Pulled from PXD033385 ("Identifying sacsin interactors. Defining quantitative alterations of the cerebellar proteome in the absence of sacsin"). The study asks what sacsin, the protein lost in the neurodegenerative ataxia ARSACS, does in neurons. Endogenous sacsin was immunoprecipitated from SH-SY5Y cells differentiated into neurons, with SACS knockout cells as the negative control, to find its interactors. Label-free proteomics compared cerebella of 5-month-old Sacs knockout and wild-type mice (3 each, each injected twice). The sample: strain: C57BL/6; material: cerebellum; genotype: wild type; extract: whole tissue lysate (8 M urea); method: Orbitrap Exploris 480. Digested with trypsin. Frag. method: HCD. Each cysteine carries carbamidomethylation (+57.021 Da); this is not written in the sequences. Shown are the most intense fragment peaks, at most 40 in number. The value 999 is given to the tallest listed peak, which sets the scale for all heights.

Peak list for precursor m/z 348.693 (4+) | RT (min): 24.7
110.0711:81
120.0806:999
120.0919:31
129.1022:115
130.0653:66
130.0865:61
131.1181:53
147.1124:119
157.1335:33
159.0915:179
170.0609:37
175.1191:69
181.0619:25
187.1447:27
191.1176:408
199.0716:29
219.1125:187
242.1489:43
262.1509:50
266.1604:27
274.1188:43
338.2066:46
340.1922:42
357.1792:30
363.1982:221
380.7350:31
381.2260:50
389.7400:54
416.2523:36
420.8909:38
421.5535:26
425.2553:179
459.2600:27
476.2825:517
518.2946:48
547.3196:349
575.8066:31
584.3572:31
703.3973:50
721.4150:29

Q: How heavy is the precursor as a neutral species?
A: 1390.743 Da, from (m/z − 1.00728) × 4.

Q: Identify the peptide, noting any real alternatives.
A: LQDWALRQPHK [high]

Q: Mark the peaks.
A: 147.11 (y(1)), 381.23 (y(3)), 191.12 (y(3)++), 389.74 (y(6)++), 425.26 (y(7)++), 518.29 (y(8)++), 575.81 (y(9)++), 242.15 (b(2)), 357.18 (b(3)), 129.10 (y(1)-H2O), 130.09 (y(1)-NH3), 266.16 (y(2)-H2O), 110.07 (immonium H), 159.09 (immonium W)

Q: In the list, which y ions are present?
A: y1, y3, y6, y7, y8 and y9.

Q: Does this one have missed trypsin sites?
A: No cut occurred after R7, so the count is 1.

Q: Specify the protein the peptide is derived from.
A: Guanidinoacetate N-methyltransferase (Gamt, O35969, Mus musculus), residues 99 to 109.